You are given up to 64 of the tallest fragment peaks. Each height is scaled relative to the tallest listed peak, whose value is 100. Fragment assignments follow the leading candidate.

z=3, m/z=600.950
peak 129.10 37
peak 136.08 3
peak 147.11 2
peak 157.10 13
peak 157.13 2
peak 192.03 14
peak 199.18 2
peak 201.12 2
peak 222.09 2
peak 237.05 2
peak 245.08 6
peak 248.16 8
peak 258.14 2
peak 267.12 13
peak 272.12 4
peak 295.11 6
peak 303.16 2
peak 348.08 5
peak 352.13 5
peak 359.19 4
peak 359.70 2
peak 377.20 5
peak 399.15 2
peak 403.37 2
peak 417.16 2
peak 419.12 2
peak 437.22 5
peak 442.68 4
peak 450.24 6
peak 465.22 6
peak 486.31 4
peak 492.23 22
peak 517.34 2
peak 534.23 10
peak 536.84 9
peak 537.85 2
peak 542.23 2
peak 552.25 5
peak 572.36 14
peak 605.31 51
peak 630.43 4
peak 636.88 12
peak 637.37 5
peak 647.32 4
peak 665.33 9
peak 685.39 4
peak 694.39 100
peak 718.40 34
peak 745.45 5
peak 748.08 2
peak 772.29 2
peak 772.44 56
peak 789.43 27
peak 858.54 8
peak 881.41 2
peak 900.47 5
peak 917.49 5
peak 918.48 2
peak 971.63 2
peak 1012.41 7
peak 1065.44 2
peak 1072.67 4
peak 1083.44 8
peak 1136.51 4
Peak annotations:
mz,ion
129.10,y1-H2O
136.08,Y immonium
147.11,y1
248.16,y2
258.14,internal GIS
303.16,y5++
359.19,y3-H2O
359.70,y6++
377.20,y3
450.24,y8-H2O++
492.23,y4
605.31,y5
718.40,y6
789.43,y7
900.47,y8-NH3
917.49,y8
1065.44,b9-H2O
Candidate sequences: {"[Carbamyl]-M[Oxidation]YGISLC[Carbamidomethyl]QAILDETK": "almost certain"}
Modifications: carbamylation on the N-terminus, oxidation on M1 and carbamidomethylation on C7
Elemental formula: C76H125N19O27S2
Monoisotopic mass: 1799.8434 Da
Bonds covered: 8 of 14
Precursor neutral mass: 1799.828 Da

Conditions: Sample from Homo sapiens. Protein cleavage by trypsin. Ion dissociation was performed by HCD.